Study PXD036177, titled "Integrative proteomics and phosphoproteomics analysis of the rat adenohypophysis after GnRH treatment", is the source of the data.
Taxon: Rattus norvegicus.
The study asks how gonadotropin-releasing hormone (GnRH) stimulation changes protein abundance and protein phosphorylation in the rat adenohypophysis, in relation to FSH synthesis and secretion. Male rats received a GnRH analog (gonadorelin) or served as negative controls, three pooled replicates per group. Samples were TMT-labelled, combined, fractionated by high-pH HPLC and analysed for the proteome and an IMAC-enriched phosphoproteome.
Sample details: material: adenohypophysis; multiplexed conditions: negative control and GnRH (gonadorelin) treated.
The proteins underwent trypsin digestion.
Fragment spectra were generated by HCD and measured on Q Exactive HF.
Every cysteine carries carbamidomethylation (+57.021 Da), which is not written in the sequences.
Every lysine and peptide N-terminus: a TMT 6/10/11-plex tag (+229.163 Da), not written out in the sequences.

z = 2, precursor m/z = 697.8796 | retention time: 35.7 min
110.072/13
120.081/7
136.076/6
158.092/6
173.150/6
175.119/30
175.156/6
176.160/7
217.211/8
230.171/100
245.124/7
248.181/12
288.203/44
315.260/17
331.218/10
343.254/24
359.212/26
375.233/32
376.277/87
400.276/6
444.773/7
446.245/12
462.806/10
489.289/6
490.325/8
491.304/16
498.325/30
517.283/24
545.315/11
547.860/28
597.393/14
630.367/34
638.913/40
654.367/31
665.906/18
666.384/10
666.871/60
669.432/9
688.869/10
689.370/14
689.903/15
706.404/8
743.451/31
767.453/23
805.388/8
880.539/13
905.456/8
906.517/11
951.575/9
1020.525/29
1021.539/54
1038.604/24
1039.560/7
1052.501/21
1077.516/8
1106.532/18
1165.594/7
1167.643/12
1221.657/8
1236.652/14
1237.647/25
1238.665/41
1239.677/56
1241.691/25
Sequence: IFSQ(+0.98)QADLSR (prob. 95%)
Mods: deamidation on Q4
Calculated monoisotopic mass: 1393.7404 Da
Precursor mass error: +3.0 ppm
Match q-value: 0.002
Precursor neutral mass: 1393.745 Da
Residues the ladder does not order: S3-Q4, Q5-D7, L8-S9
Peaks accounted for: 175.119 = y1; 375.233 = y3; 689.370 = y6; 1052.501 = y9; 343.254 = b1; 490.325 = b2; 706.404 = b4; 1020.525 = b7; 158.092 = y1-NH3; 245.124 = y2-NH3; 315.260 = a1; 688.869 = precursor-H2O²⁺; 120.081 = Imm-F; 230.171 = cleaved tag